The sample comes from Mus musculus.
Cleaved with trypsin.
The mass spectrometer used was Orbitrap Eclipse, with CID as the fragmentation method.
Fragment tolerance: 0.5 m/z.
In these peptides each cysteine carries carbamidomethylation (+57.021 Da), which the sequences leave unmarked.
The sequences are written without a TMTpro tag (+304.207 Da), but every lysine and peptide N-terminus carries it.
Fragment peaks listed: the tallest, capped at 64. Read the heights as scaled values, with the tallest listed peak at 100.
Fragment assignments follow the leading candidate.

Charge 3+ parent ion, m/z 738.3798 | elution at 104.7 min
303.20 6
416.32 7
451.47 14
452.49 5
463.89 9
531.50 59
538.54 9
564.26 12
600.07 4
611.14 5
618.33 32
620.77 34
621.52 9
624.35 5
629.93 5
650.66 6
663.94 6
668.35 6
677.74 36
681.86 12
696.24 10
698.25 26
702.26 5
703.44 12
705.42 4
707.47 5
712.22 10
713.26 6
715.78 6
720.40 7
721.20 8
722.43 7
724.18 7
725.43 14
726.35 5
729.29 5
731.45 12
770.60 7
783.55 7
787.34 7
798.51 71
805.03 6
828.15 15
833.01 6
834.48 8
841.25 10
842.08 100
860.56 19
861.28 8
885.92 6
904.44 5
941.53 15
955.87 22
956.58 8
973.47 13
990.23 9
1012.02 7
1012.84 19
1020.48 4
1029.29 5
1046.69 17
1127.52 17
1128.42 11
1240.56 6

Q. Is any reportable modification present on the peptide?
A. None.

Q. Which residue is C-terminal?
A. The residue is arginine (R).

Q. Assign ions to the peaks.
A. 303.20 = y2+ +QR; 416.32 = y3+ +I; 531.50 = y4+ +D; 618.33 = y5+ +S; 731.45 = y6+ +I; 860.56 = y7+ +E; 973.47 = y8+ +L; 624.35 = b3+ +DGF; 725.43 = b4+ +T; 941.53 = b6+ +SE; 1127.52 = b8+ +GE; 564.26 = b8++; 1240.56 = b9+ +I; 620.77 = b9++; 677.74 = b10++ +L; 798.51 = b12++ +EI; 842.08 = b13++ +S; 955.87 = b15++ +DI; 707.47 = b4-H2O+; 668.35 = b10-H2O++; 833.01 = b13-H2O++; 726.35 = b4+ iso1; 1128.42 = b8+ iso1

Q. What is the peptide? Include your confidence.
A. DGFTSEGEILEISDIQR - firm, 99%